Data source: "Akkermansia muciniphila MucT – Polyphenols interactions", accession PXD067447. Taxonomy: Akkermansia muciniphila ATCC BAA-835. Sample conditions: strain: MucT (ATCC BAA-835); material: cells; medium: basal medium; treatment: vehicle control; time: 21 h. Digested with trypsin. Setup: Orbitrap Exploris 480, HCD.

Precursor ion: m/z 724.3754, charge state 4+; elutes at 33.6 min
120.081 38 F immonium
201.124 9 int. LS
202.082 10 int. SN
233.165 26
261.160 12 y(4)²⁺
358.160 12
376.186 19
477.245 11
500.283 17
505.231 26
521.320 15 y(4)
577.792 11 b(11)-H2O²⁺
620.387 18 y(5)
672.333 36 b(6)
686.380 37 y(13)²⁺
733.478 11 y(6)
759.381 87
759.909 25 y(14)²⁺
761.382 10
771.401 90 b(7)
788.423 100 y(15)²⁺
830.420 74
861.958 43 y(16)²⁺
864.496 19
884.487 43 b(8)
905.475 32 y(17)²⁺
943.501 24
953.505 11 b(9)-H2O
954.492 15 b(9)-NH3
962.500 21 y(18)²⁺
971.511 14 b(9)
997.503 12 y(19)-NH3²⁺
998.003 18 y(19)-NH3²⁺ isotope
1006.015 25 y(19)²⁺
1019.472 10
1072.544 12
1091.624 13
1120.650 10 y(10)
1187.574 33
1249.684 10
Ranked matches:
1. ETRVDAVLSNSFGFGGHNSSVIVKRFA (confidence 0.90)
PTMs: none
Calculated mass: 2893.4835 Da
Precursor error: -3.8 ppm
Bonds covered: 13 of 26
Species: Akkermansia muciniphila